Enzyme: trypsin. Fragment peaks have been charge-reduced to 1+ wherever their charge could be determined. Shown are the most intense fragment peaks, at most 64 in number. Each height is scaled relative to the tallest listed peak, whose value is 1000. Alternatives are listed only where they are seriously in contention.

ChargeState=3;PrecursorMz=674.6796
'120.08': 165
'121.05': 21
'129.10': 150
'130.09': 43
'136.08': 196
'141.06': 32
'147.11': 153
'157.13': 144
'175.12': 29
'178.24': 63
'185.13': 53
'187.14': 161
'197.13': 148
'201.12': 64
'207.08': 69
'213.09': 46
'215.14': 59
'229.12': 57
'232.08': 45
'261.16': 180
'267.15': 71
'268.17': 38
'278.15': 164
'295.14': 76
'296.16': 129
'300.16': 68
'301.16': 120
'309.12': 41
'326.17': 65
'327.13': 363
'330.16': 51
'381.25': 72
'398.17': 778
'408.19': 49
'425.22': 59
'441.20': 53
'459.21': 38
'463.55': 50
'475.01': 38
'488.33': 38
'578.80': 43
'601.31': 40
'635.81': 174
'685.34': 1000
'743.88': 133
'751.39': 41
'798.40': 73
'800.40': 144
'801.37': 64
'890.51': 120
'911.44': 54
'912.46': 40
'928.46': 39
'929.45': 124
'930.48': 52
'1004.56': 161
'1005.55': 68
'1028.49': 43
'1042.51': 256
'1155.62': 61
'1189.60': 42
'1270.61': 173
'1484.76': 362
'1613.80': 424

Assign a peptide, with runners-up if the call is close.
  [Gln->pyro-Glu]-QLALETIDLNKDPYFMK (99%)

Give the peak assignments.
  120.08 F immonium
  129.10 y(1)-H2O
  130.09 y(1)-NH3
  136.08 Y immonium
  147.11 y(1)
  157.13 internal LA-CO
  185.13 internal LA
  187.14 internal TI-CO
  197.13 a(2)
  201.12 internal ID-CO
  213.09 internal DP
  215.14 internal TI
  229.12 internal ID
  268.17 a(3)
  278.15 y(2)
  296.16 b(3)
  330.16 internal TID
  408.19 y(3)-NH3
  425.22 y(3)
  459.21 internal ETID
  635.81 y(10)++
  685.34 y(5)
  798.40 y(13)-H2O++
  911.44 y(7)-NH3
  928.46 y(7)
  929.45 b(16)-H2O++
  1042.51 y(8)
  1270.61 y(10)
  1484.76 y(12)
  1613.80 y(13)